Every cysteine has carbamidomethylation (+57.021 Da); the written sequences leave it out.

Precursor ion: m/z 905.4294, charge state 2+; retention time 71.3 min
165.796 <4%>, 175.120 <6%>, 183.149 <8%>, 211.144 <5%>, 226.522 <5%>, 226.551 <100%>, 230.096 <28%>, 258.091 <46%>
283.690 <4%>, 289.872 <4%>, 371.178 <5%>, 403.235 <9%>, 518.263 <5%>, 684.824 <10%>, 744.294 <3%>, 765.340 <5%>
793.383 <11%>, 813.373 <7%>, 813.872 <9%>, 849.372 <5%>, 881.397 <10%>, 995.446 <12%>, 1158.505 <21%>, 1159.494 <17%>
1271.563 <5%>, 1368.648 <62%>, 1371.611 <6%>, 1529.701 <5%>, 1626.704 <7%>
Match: IAPCPLYNSFEDVER
Reliability: 0.75
Other candidates: LAPCPLYNSFEDVER (prob. 0.25)
Ions assigned (top candidate):
165.796 <4%> "?", 175.120 <6%> "y1", 183.149 <8%> "?", 211.144 <5%> "?", 226.522 <5%> "?", 226.551 <100%> "?", 230.096 <28%> "?", 258.091 <46%> "?"
283.690 <4%> "?", 289.872 <4%> "?", 371.178 <5%> "internal-CPL", 403.235 <9%> "y3", 518.263 <5%> "y4", 684.824 <10%> "y11²⁺", 744.294 <3%> "?", 765.340 <5%> "?"
793.383 <11%> "?", 813.373 <7%> "y13²⁺", 813.872 <9%> "y13²⁺+i", 849.372 <5%> "?", 881.397 <10%> "y7", 995.446 <12%> "y8", 1158.505 <21%> "y9", 1159.494 <17%> "?"
1271.563 <5%> "?", 1368.648 <62%> "y11", 1371.611 <6%> "?", 1529.701 <5%> "?", 1626.704 <7%> "?"

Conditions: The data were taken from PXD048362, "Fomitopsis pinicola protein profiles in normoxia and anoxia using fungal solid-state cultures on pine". In terms of species, the sample is from Fomitopsis pinicola. The digesting enzyme was trypsin. Spectra from Orbitrap Exploris 480.